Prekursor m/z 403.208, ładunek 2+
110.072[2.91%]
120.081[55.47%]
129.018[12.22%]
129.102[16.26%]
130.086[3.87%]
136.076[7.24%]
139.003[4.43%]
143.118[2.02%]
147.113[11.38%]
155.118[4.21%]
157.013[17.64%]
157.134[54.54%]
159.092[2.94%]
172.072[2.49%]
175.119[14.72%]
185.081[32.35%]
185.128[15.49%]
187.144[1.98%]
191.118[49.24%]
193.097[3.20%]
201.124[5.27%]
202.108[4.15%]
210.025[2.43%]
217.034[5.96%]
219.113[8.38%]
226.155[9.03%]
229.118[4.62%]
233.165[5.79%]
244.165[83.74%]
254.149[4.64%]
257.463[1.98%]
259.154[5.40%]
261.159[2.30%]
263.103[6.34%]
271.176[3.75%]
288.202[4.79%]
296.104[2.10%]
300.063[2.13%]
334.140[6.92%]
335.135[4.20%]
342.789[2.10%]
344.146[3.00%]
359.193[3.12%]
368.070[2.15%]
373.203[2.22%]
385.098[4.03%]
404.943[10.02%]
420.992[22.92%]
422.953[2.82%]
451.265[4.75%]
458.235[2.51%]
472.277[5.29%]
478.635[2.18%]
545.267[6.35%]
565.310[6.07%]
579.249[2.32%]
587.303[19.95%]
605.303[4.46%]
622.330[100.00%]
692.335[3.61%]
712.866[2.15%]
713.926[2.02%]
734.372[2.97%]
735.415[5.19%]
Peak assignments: 147.11 y1, 244.17 y2, 359.19 y3, 472.28 y4, 587.30 y5, 734.37 y6, 219.11 b2, 334.14 b3, 129.10 y1-H2O, 130.09 y1-NH3, 226.16 y2-H2O, 191.12 a2, 344.15 DLD internal, 120.08 Imm-F
Ranking:
  AFDLDPK (prob. 99%)
Theoretical neutral mass: 804.4018 Da; Matched intensity: 39%; Backbone bonds with an ion: 6 of 6; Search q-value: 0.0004; Neutral mass: 804.401 Da; Order taken from the database: none

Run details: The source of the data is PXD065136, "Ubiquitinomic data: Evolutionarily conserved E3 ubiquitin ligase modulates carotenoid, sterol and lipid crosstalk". Sampled organism(s): Phaffia rhodozyma. The sample: strain: CBS 6938; genotype: wild type; material: cells; time: 12 h culture; extract: K-ε-GG ubiquitin remnant peptide enrichment. Enzymatic digestion was performed using trypsin. Tandem mass spectra were obtained on Q Exactive HF-X by means of HCD fragmentation.